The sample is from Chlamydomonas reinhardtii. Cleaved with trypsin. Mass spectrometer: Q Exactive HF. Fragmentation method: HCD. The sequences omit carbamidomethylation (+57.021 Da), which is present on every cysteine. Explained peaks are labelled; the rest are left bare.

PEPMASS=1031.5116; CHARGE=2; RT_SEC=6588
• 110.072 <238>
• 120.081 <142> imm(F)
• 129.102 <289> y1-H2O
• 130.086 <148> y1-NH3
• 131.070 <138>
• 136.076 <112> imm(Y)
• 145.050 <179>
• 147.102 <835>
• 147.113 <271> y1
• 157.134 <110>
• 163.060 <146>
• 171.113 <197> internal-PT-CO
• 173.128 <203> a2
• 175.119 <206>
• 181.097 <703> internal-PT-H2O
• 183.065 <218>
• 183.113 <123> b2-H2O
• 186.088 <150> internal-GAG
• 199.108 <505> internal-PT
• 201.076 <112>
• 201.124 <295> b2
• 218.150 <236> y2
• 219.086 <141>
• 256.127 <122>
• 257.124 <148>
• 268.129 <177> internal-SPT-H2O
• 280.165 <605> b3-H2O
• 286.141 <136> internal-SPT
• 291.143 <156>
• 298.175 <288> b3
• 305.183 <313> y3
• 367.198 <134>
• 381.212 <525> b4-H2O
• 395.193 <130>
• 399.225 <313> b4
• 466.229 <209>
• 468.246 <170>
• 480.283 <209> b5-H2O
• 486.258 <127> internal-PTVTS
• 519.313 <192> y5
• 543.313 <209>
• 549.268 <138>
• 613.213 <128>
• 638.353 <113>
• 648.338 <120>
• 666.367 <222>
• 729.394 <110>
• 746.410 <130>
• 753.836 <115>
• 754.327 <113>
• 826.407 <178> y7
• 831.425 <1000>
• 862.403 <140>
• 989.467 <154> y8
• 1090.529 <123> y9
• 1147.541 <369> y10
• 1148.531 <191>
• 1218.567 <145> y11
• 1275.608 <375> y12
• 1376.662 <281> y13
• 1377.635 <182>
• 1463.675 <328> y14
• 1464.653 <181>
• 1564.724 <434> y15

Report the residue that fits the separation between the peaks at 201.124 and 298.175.
The peaks are 97.051 apart, matching proline (P) with residue mass 97.053.

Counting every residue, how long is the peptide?
Length: 20 residues.

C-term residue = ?
It is lysine (K).

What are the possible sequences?
LSPTVTSTGAGTYCFTLSAK
Probability: 99%

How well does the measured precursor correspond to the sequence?
Theoretical m/z = 1031.5117, thus error = -0.1 ppm.

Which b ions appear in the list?
b2, b3 and b4.

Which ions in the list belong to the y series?
y1, y2, y3, y5, y7, y8, y9, y10, y11, y12, y13, y14 and y15.

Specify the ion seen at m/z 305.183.
m/z 305.183 = y3; the last 3 residues (SAK), charge 1+.